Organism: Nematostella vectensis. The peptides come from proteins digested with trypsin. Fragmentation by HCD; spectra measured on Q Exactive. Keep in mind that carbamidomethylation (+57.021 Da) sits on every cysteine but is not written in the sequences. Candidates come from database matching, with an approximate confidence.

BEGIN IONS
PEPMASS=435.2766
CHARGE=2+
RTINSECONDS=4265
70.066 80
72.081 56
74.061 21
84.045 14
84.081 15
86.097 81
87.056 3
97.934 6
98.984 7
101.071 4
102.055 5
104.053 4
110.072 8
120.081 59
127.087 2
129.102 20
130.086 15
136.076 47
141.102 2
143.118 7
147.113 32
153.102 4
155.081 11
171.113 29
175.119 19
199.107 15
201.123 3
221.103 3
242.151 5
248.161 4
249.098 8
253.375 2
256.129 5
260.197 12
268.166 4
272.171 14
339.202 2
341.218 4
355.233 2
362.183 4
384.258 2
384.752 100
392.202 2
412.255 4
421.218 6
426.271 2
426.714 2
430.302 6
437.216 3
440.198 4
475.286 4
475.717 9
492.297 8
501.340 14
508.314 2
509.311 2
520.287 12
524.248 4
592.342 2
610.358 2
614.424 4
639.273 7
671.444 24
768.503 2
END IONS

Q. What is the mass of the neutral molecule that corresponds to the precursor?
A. By the relation M = (m/z − 1.00728) × 2, M is 868.539 Da.

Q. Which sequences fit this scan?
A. TPGIAGIIK
Probability: 0.99

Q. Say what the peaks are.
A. 70.066 = imm. P, 74.061 = a1, 84.081 = imm. K-NH3, 86.097 = imm. L/I, 127.087 = internal-PG-CO, 129.102 = y1-H2O, 130.086 = y1-NH3, 147.113 = y1, 155.081 = internal-PG, 171.113 = a2, 199.107 = b2, 242.151 = internal-GIA, 256.129 = b3, 260.197 = y2, 268.166 = internal-PGI, 339.202 = internal-PGIA, 355.233 = internal-IAGI, 384.752 = y8++, 426.271 = precursor-H2O++, 430.302 = y4, 501.340 = y5, 509.311 = internal-PGIAGI, 592.342 = b7-H2O, 610.358 = b7, 614.424 = y6, 671.444 = y7, 768.503 = y8

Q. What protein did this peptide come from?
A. Thymocyte nuclear protein 1 (NEMVEDRAFT_v1g183084, A7RXH3), residues 96 to 104.